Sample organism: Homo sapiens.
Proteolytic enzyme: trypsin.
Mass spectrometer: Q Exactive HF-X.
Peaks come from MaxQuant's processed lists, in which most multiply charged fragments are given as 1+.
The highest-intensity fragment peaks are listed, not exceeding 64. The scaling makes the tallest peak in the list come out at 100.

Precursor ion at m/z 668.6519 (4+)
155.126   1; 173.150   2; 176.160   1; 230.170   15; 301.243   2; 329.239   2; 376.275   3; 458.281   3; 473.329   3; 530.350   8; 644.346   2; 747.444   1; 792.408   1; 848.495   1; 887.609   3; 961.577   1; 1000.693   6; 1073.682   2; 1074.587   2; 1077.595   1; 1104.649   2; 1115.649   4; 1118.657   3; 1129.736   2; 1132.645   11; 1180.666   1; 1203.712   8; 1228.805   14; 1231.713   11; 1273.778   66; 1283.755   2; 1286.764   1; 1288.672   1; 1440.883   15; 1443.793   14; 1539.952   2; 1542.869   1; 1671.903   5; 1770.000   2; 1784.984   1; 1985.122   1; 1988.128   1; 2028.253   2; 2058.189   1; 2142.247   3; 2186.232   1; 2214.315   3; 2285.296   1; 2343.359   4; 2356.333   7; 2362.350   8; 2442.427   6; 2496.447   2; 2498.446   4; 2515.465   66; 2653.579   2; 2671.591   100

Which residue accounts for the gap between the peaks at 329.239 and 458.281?
A residue mass of 129.043, that of glutamate (E), matches the observed gap of 129.042.

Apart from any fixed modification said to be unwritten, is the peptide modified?
Yes, modified as follows: a TMT 6/10/11-plex tag on the N-terminus, a TMT 6/10/11-plex tag on K6, a TMT 6/10/11-plex tag on K13 and a TMT 6/10/11-plex tag on K16.

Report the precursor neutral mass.
2670.578 Da, obtained as 4 × (m/z − 1.00728).

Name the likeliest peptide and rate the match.
[TMT6plex]-VEGEMK[TMT6plex]VPDVEIK[TMT6plex]GPK[TMT6plex] (99%)

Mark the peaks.
2671.591 [precursor], 1440.883 [y(9)], 230.170 [tag ion], 1443.793 [b(9)], 1228.805 [y(7)], 1132.645 [b(6)], 1231.713 [b(7)], 1203.712 [a(7)], 530.350 [y(3)], 1000.693 [y(5)], 1671.903 [b(11)], 2343.359 [y(15)], 887.609 [y(4)], 473.329 [y(2)], 2142.247 [b(13)], 376.275 [y(1)], 2214.315 [y(14)], 458.281 [b(2)], 329.239 [b(1)], 644.346 [b(4)], 1104.649 [a(6)], 2028.253 [y(12)], 301.243 [a(1)], 1129.736 [y(6)], 1539.952 [y(10)], 1542.869 [b(10)], 1784.984 [b(12)]

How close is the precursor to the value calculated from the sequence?
We calculate m/z 668.6523, so the error is -0.6 ppm.

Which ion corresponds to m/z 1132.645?
At m/z 1132.645: b(6), corresponding to the first 6 residues (VEGEMK), charge 1+.

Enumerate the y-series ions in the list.
y1, y2, y3, y4, y5, y6, y7, y9, y10, y12, y14 and y15.